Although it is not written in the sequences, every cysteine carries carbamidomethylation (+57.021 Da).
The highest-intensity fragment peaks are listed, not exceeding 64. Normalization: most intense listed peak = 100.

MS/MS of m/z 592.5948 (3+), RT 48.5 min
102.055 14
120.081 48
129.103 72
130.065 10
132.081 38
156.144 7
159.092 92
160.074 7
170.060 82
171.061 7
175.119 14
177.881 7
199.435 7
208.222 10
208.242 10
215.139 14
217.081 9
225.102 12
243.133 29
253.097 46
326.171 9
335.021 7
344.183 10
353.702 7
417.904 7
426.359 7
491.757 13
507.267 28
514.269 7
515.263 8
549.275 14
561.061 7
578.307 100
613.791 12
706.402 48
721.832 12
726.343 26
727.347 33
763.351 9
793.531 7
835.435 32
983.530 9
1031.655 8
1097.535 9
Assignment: WM(+15.99)SEEDFEKAFNAR, 99%
Modifications: oxidation on M2
Formula: C78H110N20O26S
Calculated mass: 1774.7621 Da
Precursor mass error: +0.3 ppm
Intensity explained: 47%
Bonds covered: 9 of 13
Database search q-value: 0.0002
Taxon: Homo sapiens
Order not shown by the fragments: W1-M2, S3-E4, F11-A13
Fragment ions: 102.06 (imm(E)), 120.08 (imm(F)), 159.09 (imm(W)), 175.12 (y1), 217.08 (internal-SE), 353.70 (y6(2+)), 491.76 (y8(2+)), 507.27 (y4), 549.28 (y9(2+)), 578.31 (y5), 613.79 (y10(2+)), 706.40 (y6), 721.83 (y12(2+)), 835.44 (y7), 1097.54 (y9)

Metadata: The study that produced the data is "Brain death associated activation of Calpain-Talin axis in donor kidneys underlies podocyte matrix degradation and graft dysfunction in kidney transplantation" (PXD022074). The specimen is from Homo sapiens. Sample details: run type: fraction series; material: kidney cortex biopsy, pooled; fraction: gel slice 11. Proteins were subjected to digestion with trypsin. Mass spectrometer: Q Exactive HF.